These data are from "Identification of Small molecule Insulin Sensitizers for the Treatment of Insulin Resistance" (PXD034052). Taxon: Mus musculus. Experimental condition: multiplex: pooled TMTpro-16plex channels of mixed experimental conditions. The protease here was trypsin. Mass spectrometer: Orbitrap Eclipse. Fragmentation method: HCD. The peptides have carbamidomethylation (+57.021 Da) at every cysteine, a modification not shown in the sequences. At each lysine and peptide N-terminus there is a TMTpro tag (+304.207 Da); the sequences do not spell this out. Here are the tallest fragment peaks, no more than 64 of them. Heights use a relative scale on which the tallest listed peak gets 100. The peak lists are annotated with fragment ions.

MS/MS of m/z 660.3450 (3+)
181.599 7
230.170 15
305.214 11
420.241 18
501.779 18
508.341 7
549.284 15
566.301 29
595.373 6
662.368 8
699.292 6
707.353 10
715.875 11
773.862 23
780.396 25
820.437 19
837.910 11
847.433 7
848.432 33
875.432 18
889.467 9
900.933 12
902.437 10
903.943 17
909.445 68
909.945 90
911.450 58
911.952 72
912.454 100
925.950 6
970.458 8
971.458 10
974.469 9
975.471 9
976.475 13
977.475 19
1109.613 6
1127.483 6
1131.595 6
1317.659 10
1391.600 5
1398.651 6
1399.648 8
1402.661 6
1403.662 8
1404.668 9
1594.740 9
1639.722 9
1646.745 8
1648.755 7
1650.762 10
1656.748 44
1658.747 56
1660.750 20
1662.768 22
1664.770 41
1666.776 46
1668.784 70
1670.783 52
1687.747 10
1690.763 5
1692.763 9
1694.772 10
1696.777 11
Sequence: unassigned